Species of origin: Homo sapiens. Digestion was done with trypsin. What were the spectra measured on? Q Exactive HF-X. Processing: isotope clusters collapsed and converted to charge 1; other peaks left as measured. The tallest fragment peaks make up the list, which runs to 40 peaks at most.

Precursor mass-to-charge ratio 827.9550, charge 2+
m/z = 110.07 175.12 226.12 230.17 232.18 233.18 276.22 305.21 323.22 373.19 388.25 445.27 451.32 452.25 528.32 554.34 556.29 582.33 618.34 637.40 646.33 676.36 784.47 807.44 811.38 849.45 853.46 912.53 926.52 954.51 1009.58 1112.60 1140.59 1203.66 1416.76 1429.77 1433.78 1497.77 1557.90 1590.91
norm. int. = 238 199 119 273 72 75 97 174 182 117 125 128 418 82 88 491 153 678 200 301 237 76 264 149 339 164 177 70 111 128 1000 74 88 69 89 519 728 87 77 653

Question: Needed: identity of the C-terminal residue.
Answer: Lysine, symbol K.

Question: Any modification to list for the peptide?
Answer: Yes, report a TMTpro tag on the N-terminus, oxidation on M1 and a TMTpro tag on K8.

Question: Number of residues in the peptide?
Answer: Number of residues: 8.

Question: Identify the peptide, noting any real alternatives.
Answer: (tmtpro)-M(ox)GHPQFWK(tmtpro)
Reliability: high

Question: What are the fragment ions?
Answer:
immonium H	110.07
cleaved tag	305.21
int PQF	373.19
b2-CH4SO	445.27
y1	451.32
b1	452.25
b3-CH4SO	582.33
a3	618.34
y2	637.40
b3	646.33
y3	784.47
b5-CH4SO	807.44
y4	912.53
b6-CH4SO	954.51
y5	1009.58
b7-CH4SO	1140.59
y7	1203.66

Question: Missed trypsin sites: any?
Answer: Missed cleavages: none.

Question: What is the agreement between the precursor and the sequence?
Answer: The calculated m/z comes out at 827.9546, for an error of +0.5 ppm.

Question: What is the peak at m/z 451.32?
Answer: It is y1 at m/z 451.32: the last residue (K), charge 1+.